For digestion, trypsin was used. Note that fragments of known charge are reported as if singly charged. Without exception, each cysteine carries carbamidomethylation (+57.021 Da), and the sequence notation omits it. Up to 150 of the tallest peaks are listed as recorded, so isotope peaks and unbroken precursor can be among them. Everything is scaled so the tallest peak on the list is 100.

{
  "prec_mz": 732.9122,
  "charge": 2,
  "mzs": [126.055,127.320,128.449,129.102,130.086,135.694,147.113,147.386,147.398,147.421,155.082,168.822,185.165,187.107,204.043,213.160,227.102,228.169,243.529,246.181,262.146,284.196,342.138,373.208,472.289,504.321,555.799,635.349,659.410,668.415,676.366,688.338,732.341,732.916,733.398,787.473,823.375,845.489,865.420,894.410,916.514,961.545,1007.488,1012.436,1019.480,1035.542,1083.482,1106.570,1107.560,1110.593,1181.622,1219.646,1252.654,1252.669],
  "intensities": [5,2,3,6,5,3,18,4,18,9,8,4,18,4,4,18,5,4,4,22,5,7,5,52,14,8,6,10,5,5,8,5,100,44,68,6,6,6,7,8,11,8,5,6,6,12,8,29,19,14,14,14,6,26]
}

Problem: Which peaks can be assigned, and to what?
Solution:
y1: 147.113
y2: 246.181
y6: 659.410
y7: 787.473
y8: 916.514
y10: 1110.593
y10(2+): 555.799
y11: 1181.622
y12: 1252.669
y13(2+): 676.366
b2: 213.160
b3: 284.196
b11: 1106.570
b12: 1219.646
y1-18: 129.102
y1-17: 130.086
y2-18: 228.169
a2: 185.165
precursor(2+): 732.916

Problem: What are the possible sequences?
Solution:
1) LVAAGHEQTQAIVK [firm]

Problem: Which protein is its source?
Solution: Spectrin alpha chain isoform X1 (LOC113494614, A0A7E5VKL6, Trichoplusia ni), residues 2015 to 2028.

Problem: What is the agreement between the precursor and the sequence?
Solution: Calc. m/z 732.9121, error +0.2 ppm.

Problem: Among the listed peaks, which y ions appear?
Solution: y1, y2, y6, y7, y8, y10, y11, y12 and y13.